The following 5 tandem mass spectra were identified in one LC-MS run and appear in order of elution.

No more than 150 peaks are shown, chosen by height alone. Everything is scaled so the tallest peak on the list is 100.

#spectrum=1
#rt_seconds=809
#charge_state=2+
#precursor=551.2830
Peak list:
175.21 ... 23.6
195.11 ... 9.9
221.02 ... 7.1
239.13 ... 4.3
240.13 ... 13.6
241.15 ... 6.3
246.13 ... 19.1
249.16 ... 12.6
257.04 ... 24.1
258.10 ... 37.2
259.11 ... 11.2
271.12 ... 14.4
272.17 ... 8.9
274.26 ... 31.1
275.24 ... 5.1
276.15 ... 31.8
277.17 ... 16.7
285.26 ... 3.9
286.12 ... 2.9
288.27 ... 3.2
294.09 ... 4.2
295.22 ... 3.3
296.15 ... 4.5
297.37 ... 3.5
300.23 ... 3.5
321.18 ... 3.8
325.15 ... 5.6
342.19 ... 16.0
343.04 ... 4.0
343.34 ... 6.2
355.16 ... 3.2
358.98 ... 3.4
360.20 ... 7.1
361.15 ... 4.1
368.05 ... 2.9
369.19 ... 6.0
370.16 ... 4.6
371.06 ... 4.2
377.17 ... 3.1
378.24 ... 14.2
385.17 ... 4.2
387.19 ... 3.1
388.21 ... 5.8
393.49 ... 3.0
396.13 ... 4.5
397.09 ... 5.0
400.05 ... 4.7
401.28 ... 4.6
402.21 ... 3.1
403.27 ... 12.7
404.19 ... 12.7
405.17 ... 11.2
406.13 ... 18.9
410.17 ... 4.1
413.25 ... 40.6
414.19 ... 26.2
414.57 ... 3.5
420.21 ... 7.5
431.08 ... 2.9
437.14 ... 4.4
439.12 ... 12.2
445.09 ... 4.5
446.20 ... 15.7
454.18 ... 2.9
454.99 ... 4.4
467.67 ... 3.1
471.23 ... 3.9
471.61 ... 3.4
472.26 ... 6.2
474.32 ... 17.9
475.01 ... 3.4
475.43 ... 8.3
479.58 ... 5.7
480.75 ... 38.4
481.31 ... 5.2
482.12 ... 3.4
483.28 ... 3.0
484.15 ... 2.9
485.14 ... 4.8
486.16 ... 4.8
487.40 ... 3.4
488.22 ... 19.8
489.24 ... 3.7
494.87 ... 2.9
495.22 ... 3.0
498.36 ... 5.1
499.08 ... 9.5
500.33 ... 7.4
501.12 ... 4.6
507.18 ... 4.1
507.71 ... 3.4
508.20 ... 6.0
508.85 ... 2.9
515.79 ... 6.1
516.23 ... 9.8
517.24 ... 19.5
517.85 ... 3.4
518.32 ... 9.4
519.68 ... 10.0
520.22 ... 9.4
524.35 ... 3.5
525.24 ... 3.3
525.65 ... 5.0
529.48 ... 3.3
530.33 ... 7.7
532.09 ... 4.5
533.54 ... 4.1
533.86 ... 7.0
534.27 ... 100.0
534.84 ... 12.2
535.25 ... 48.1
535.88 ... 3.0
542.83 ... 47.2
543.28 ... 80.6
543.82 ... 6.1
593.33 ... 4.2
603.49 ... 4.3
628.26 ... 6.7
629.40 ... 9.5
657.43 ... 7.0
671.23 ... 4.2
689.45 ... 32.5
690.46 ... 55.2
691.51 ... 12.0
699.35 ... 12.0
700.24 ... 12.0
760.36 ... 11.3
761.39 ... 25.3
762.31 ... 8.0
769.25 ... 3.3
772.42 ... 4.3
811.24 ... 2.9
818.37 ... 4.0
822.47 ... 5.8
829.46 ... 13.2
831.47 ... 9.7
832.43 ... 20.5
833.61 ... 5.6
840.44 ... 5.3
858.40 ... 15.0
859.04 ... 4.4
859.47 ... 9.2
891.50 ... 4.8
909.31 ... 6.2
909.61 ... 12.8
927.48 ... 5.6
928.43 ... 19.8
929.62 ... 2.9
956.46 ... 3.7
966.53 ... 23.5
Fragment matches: 175.21 -> y1, 271.12 -> b3, 274.26 -> y2, 342.19 -> b4, 403.27 -> y3, 413.25 -> b5, 474.32 -> y4, 628.26 -> b7, 689.45 -> y6, 699.35 -> b8, 760.36 -> y7, 831.47 -> y8, 927.48 -> b10
Putative peptide: AAQAASQAEVR, probability 0.99
Share of listed intensity explained: 15% | Organism: Prymnesium parvum

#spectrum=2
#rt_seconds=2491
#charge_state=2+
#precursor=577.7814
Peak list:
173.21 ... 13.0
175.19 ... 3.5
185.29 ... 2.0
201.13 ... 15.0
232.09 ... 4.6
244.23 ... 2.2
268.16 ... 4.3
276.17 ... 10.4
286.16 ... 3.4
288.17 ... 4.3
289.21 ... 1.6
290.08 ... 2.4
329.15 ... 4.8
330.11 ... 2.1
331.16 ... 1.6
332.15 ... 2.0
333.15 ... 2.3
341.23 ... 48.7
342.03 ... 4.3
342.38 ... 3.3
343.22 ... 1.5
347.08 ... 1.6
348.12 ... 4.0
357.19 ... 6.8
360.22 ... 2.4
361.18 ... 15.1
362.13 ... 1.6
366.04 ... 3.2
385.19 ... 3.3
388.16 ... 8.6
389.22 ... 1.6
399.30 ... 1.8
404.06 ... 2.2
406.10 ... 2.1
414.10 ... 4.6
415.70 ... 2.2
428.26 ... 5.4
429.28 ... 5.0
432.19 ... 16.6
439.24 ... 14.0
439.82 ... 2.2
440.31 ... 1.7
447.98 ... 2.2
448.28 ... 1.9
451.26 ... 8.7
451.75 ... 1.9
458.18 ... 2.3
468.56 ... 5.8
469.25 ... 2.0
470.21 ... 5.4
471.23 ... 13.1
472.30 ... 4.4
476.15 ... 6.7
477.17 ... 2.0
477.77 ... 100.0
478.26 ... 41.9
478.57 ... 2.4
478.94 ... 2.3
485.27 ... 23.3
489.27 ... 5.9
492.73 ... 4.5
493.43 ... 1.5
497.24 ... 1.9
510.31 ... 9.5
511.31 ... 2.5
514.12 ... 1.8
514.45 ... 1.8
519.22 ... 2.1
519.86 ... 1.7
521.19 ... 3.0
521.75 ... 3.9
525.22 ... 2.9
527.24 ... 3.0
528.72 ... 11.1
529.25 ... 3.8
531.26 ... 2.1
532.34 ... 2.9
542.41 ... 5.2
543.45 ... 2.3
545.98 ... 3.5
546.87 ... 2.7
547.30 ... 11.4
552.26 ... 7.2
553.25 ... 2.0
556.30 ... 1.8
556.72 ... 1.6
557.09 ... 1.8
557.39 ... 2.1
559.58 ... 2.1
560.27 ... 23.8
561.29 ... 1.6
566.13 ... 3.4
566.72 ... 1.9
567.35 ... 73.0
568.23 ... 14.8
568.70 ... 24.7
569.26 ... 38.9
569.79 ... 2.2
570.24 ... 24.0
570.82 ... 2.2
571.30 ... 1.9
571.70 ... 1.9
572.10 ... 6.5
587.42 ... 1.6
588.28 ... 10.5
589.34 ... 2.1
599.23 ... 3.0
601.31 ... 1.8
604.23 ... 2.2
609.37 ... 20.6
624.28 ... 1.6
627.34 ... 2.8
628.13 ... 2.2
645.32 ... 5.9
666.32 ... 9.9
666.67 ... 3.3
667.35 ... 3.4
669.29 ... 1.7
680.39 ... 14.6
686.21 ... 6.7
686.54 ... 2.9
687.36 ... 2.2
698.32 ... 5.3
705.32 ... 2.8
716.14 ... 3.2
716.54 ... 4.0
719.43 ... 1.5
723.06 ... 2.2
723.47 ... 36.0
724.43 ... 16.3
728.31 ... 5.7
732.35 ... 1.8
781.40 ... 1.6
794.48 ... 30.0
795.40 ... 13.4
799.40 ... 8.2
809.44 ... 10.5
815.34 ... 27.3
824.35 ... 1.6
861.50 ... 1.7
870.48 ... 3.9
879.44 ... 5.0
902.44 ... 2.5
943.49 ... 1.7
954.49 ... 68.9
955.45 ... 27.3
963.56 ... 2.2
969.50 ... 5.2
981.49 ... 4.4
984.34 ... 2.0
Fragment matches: 173.21 -> a2, 175.19 -> y1, 201.13 -> b2, 276.17 -> y2, 333.15 -> a3, 361.18 -> b3, 362.13 -> b3 M+1, 432.19 -> b4, 439.24 -> y3, 471.23 -> b5-H2O, 472.30 -> b5-H2O M+1, 477.77 -> y9^2, 489.27 -> b5, 510.31 -> y4, 511.31 -> y4 M+1, 567.35 -> y5, 568.23 -> y5 M+1, 569.26 -> precursor-H2O^2, 588.28 -> b6, 589.34 -> b6 M+1, 627.34 -> b7-H2O, 645.32 -> b7, 666.32 -> y6, 698.32 -> b8-H2O, 723.47 -> y7, 724.43 -> y7 M+1, 794.48 -> y8, 795.40 -> y8 M+1, 879.44 -> b9, 954.49 -> y9, 955.45 -> y9 M+1
Putative peptide: TVC[Carbamidomethyl]AGVGAYTR, probability 0.99
Share of listed intensity explained: 49% | Organism: Prymnesium parvum

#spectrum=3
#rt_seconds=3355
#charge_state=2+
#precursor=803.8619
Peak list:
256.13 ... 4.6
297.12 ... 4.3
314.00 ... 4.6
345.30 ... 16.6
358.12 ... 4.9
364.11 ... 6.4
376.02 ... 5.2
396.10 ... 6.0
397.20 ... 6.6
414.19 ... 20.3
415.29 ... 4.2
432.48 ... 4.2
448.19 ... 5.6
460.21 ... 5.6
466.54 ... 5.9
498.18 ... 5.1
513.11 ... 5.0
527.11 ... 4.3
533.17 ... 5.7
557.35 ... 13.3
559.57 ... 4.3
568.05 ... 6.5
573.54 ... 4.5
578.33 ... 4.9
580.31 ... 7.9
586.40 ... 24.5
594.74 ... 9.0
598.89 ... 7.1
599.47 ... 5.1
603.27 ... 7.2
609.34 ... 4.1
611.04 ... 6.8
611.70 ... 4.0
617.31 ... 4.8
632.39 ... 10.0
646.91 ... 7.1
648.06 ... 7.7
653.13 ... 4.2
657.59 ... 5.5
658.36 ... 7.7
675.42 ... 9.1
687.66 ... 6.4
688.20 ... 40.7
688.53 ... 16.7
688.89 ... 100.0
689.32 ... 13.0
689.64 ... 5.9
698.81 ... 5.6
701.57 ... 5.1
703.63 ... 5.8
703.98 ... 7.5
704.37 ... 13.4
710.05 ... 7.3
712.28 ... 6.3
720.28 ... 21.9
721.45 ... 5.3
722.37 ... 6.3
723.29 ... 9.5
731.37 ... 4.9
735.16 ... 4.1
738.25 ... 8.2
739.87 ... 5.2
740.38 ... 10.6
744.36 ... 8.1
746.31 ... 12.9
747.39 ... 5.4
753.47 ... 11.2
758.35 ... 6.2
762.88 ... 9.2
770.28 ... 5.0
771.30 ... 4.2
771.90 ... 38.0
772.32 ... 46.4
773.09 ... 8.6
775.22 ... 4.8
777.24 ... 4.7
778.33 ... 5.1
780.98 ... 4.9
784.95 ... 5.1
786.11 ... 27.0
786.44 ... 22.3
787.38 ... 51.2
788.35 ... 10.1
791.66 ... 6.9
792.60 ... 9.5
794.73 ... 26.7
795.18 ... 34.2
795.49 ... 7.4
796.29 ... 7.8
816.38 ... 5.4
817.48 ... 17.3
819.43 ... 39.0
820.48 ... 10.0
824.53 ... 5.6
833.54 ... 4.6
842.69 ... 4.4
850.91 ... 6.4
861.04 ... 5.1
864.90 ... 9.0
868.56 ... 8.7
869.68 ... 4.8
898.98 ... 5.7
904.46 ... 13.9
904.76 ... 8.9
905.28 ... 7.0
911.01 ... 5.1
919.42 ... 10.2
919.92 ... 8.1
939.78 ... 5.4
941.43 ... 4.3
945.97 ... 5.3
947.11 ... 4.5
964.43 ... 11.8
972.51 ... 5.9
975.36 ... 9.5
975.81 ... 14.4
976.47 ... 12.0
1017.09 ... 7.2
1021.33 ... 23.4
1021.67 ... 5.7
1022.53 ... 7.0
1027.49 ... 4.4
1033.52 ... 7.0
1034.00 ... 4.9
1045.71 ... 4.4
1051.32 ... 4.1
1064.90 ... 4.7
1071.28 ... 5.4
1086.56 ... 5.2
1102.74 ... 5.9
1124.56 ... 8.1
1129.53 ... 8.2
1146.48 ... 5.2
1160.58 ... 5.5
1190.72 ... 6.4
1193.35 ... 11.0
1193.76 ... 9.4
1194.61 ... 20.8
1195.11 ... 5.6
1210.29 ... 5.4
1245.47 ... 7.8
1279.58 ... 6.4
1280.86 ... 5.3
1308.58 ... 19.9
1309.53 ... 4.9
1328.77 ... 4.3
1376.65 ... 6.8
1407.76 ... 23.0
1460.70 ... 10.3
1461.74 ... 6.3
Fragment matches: 414.19 -> b4, 415.29 -> b4 M+1, 557.35 -> y4, 586.40 -> b6, 704.37 -> y5, 772.32 -> b8-H2O, 795.18 -> precursor-H2O^2, 817.48 -> y6, 964.43 -> y7, 1033.52 -> b10-NH3, 1279.58 -> b12-H2O, 1308.58 -> y11, 1309.53 -> y11 M+1, 1407.76 -> y12, 1460.70 -> b13, 1461.74 -> b13 M+1
Putative peptide: AKVDGDGM[Oxidation]LFC[Carbamidomethyl]SYK, probability 0.99
Share of listed intensity explained: 17% | Organism: Prymnesium parvum

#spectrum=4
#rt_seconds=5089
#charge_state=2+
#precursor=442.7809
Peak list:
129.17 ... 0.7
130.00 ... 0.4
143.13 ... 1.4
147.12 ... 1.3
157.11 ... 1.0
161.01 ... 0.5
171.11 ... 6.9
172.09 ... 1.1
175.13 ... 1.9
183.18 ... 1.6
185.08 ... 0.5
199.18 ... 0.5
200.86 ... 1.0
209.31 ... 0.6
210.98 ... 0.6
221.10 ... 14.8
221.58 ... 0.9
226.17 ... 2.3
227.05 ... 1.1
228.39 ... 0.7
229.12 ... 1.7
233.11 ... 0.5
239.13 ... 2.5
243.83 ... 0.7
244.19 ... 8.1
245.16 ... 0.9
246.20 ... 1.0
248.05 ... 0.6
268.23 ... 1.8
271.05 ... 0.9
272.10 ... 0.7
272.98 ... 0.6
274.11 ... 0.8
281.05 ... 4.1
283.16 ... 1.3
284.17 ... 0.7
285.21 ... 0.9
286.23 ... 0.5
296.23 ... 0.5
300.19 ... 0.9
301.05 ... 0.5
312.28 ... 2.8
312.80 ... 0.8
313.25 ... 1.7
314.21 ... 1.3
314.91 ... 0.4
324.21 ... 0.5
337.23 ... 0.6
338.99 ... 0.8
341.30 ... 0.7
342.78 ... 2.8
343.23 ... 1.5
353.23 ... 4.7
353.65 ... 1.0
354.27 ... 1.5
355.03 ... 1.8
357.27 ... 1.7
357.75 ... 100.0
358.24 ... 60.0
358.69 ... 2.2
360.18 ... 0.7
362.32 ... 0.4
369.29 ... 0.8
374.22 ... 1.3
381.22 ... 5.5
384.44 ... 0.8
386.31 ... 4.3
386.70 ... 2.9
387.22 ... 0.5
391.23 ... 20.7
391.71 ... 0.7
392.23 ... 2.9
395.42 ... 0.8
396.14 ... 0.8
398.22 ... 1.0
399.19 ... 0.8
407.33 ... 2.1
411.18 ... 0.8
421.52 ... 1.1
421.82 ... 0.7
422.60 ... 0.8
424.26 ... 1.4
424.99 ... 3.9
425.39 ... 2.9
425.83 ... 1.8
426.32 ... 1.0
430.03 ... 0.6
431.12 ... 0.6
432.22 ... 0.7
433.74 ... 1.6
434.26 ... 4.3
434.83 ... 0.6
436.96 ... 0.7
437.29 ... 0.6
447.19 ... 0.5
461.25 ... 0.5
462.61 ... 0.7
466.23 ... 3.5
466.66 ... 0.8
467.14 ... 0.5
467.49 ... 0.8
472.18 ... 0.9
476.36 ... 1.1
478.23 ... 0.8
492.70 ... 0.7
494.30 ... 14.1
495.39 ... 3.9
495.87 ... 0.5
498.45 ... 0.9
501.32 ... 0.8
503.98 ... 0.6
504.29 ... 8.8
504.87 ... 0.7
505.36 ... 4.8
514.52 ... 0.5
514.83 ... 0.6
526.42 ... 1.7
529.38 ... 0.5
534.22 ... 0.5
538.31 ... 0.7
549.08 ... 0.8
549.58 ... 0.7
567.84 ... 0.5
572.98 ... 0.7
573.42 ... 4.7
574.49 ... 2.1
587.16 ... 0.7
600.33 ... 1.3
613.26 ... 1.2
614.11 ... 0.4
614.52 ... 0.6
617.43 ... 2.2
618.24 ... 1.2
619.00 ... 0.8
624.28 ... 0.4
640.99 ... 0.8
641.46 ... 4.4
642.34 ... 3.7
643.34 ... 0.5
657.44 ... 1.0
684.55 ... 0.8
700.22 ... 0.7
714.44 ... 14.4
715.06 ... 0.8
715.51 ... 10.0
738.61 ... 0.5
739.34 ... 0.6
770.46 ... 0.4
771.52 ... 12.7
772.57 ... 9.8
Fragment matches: 171.11 -> b2, 226.17 -> y2-H2O, 244.19 -> y2, 353.23 -> a4, 357.75 -> y6^2, 381.22 -> b4, 386.31 -> y7^2, 391.23 -> y3, 494.30 -> b5, 495.39 -> b5 M+1, 504.29 -> y4, 617.43 -> y5, 618.24 -> y5 M+1, 641.46 -> b6, 714.44 -> y6, 771.52 -> y7
Putative peptide: LGPLLFPK, probability 0.99
Share of listed intensity explained: 47% | Organism: Prymnesium parvum

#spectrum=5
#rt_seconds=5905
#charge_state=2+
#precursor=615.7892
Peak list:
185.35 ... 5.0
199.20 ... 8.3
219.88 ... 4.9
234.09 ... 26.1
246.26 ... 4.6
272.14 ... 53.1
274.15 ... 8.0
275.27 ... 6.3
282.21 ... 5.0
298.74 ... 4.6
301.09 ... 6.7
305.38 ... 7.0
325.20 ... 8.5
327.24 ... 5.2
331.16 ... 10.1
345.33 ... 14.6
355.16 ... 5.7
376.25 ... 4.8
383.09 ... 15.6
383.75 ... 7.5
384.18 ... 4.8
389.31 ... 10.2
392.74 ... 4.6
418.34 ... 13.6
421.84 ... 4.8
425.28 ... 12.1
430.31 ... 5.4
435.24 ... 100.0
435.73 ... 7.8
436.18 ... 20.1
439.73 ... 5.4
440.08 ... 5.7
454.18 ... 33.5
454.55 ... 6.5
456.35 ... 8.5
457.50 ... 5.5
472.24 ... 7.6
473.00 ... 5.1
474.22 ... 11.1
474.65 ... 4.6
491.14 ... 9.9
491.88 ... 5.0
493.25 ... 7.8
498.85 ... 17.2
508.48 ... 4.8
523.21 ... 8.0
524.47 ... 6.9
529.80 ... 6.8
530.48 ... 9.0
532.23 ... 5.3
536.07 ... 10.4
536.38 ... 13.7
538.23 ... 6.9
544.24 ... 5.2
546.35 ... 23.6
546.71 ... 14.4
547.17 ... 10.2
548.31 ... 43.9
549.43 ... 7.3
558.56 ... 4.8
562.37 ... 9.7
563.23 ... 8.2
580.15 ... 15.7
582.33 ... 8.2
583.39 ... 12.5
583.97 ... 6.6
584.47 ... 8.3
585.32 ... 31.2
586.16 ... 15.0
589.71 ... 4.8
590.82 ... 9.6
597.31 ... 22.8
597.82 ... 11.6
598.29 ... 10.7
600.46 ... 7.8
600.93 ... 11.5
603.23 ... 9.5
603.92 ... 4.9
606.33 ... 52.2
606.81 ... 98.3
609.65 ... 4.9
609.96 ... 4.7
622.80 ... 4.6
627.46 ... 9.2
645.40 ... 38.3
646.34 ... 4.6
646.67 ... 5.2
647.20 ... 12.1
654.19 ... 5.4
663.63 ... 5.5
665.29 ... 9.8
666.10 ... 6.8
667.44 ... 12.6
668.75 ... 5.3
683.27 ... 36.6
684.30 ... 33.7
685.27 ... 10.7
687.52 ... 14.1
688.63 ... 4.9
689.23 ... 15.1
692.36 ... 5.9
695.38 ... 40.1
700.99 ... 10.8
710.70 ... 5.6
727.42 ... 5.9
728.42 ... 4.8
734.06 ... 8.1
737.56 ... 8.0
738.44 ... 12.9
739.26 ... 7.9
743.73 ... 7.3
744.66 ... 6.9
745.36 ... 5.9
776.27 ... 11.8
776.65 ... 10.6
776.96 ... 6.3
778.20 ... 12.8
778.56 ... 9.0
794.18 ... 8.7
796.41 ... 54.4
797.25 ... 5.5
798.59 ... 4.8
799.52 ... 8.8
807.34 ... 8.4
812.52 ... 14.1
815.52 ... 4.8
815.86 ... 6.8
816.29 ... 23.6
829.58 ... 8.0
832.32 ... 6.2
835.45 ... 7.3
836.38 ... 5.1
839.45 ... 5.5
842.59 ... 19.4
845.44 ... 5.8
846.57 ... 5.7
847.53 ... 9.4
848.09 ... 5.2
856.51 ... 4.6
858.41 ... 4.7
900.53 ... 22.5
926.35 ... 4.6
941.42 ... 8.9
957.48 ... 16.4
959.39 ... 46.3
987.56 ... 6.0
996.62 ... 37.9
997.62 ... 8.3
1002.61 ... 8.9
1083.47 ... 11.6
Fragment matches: 272.14 -> y2, 274.15 -> b3, 435.24 -> y3, 548.31 -> y4, 549.43 -> y4 M+1, 606.81 -> precursor-H2O^2, 665.29 -> b6-H2O, 683.27 -> b6, 695.38 -> y5, 796.41 -> b7, 797.25 -> b7 M+1, 842.59 -> y6, 941.42 -> b8-H2O, 957.48 -> y7, 959.39 -> b8
Putative peptide: DGTDFFLYPR, probability 0.99
Share of listed intensity explained: 29% | Organism: Prymnesium parvum

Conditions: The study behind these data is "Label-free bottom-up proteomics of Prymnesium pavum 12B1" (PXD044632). Material from Prymnesium parvum was analysed. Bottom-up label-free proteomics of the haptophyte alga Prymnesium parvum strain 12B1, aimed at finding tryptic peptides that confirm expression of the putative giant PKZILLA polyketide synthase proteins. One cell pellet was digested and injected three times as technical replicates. Sample conditions: strain: 12B1; material: lyophilized cell pellet; extract: tryptic peptides (urea/SDS lysate). The digest was prepared with trypsin. The spectra come from Orbitrap Fusion, and fragmentation was by CID. Fragment m/z values are accurate only to about 0.5.